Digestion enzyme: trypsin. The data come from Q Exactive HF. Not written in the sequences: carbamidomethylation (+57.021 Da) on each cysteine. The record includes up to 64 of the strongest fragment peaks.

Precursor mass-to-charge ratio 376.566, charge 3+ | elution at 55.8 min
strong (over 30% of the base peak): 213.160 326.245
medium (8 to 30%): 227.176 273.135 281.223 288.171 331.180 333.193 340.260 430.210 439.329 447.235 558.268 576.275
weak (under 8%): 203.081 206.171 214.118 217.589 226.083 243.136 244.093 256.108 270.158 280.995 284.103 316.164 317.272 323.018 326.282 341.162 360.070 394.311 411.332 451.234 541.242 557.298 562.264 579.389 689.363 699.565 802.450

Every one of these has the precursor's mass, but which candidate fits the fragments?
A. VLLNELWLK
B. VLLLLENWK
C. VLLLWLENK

Best fit: B
Compare the matched b and y ions: 3 for A, 8 for B and 5 for C.

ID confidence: near certain
Interpreted peaks:
* 213.160 = b2
* 226.083 = int(EN-H2O)
* 227.176 = int(LL)
* 243.136 = int(LE)
* 244.093 = int(EN)
* 316.164 = y2-NH3
* 326.245 = b3
* 333.193 = y2
* 340.260 = int(LLL)
* 411.332 = a4
* 430.210 = y3-NH3
* 439.329 = b4
* 447.235 = y3
* 558.268 = y4-H2O
* 576.275 = y4
* 689.363 = y5
* 802.450 = y6